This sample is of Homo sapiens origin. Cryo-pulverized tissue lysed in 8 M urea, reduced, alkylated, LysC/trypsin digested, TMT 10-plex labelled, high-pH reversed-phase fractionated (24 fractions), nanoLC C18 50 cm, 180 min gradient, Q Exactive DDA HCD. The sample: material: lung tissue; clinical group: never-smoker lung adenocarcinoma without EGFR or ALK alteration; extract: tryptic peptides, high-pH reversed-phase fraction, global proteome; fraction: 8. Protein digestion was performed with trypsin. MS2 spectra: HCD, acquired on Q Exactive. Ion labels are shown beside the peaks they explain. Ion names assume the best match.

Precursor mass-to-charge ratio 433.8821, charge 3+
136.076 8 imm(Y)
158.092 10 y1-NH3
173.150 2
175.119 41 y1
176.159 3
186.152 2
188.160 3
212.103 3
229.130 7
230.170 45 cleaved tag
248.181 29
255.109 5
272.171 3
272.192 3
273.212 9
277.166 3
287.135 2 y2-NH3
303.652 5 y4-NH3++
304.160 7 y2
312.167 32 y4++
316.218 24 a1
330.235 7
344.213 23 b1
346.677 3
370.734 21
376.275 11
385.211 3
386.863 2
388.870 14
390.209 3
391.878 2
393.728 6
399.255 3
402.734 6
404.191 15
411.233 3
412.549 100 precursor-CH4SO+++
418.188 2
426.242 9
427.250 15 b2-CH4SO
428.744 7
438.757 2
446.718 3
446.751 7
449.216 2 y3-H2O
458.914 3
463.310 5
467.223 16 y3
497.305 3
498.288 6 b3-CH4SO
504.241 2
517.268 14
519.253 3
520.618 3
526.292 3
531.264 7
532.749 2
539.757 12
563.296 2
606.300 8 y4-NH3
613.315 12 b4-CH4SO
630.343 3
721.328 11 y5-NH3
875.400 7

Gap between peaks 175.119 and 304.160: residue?
The spacing comes out at 129.041. That corresponds to glutamate (E), residue mass 129.043.

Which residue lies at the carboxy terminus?
Arginine, i.e. R.

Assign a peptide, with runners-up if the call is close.
(tmt)-NM(ox)ADRYER
Estimated probability: 99%
Alternatives: nothing close

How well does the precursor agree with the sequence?
Calculated m/z 433.8820 implies an error of +0.3 ppm.